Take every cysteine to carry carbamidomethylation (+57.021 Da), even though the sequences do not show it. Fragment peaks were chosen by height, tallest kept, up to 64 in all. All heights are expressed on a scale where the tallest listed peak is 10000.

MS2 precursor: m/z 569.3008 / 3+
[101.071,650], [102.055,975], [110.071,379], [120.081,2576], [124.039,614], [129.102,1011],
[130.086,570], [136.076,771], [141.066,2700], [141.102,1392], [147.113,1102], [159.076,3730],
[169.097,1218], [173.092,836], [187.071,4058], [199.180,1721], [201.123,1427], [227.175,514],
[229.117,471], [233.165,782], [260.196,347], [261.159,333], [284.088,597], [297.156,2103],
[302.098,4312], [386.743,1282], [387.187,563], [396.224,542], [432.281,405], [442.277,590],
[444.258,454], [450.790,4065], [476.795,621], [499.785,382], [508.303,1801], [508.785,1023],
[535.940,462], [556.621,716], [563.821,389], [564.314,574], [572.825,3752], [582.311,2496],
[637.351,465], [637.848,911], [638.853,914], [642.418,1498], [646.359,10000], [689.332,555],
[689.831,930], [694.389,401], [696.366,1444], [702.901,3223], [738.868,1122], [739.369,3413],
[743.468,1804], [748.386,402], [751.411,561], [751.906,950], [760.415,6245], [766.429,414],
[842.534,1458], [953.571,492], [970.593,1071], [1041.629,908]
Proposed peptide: GEDLFEDGGIIRRTK
How sure: very high, 99%
Not ruled out: none found
Modifications: none; Formula: C73H120N22O25; Monoisotopic mass: 1704.8795 Da; Precursor mass error: +0.6 ppm; Protein match: Peptidyl-prolyl cis-trans isomerase FKBP5 (FKBP5, Q13451); Location: 139-153; Protein's organism: Homo sapiens; Order taken from the database: G1-E2, G8-T14
Matched peaks:
646.36 y11²⁺
760.42 y13²⁺
302.10 b3
450.79 y8²⁺
187.07 b2
572.83 y10²⁺
159.08 a2
702.90 y12²⁺
120.08 imm. F
508.30 y9²⁺
199.18 internal II-CO
201.12 internal DL-CO
147.11 y1
129.10 y1-H2O
102.06 imm. E
751.91 y13-NH3²⁺
637.85 y11-NH3²⁺
233.17 internal LF-CO
284.09 b3-H2O
442.28 y8-NH3²⁺
564.31 y10-NH3²⁺
130.09 y1-NH3
751.41 y13-H2O²⁺
227.18 internal II
229.12 internal DL
637.35 y11-H2O²⁺
694.39 y12-NH3²⁺
563.82 y10-H2O²⁺
499.79 y9-NH3²⁺
261.16 internal LF

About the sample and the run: The analysed material came from Homo sapiens. Experimental condition: method: Q Exactive, LC-MS/MS. The enzyme used for digestion was trypsin. Fragmentation used: HCD.